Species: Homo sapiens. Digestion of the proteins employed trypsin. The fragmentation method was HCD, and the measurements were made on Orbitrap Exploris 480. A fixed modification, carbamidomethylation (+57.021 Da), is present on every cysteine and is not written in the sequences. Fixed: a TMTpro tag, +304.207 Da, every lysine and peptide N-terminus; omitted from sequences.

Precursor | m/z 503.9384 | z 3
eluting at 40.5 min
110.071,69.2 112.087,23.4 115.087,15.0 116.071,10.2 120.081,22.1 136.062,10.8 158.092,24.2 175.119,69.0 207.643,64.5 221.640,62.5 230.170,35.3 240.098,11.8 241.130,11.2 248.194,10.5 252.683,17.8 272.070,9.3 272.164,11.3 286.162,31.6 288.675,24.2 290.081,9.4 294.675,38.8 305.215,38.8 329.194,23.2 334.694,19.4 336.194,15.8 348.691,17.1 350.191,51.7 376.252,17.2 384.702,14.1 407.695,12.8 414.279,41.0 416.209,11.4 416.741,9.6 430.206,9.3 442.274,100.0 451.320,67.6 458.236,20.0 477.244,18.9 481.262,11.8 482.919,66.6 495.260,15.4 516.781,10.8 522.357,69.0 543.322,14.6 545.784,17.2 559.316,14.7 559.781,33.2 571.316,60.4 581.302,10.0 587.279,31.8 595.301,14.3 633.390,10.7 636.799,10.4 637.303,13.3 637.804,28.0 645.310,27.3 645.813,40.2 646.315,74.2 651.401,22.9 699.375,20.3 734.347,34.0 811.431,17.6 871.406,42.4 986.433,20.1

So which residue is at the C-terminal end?
K, that is, lysine.

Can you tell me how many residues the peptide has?
The peptide has 7 residues.

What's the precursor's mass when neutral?
By the relation M = (m/z − 1.00728) × 3, M is 1508.793 Da.

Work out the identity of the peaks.
451.320 → y1
522.357 → y2
651.401 → y3
811.431 → y4
442.274 → b1
221.640 → b1(2+)
571.316 → b2
286.162 → b2(2+)
699.375 → b3
350.191 → b3(2+)
430.206 → b4(2+)
633.390 → y3-H2O
414.279 → a1
543.322 → a2
110.071 → imm. H
305.215 → cleaved tag

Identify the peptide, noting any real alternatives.
HEQCEAK - 99%

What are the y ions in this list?
y1, y2, y3 and y4.